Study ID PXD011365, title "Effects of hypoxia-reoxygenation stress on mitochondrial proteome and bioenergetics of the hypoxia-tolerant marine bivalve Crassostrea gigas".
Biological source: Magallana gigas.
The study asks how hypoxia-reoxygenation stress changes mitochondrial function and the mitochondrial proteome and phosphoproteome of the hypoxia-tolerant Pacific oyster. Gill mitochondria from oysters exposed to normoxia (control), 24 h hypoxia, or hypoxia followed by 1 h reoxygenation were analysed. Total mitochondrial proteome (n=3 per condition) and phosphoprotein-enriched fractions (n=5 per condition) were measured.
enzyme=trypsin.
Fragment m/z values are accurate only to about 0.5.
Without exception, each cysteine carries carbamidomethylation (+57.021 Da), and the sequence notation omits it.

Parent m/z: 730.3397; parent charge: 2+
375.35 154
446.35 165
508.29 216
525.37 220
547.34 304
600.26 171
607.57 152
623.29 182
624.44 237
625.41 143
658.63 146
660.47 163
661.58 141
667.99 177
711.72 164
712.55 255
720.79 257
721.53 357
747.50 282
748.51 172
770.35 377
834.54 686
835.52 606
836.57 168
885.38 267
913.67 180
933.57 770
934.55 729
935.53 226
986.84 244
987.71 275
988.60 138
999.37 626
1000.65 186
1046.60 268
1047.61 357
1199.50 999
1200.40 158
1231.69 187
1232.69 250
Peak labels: 508.29 y4+; 623.29 y5+ +D; 770.35 y6+ +F; 885.38 y7+ +D; 999.37 y8+ +N; 1199.50 y10+ +SL; 600.26 y10++; 547.34 a5+; 721.53 parent-H2O++; 1200.40 y10+ M+1
Match: FISLNDFDAMMR
Est. probability: 99%
Not ruled out: none found
Modifications: none; Chemical formula: C64H98N16O19S2; Backbone bonds with an ion: 6 of 11; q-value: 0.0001; Observed mass: 1458.665 Da; Residues whose order the peaks leave open: F1-I2, S3-L4, A9-R12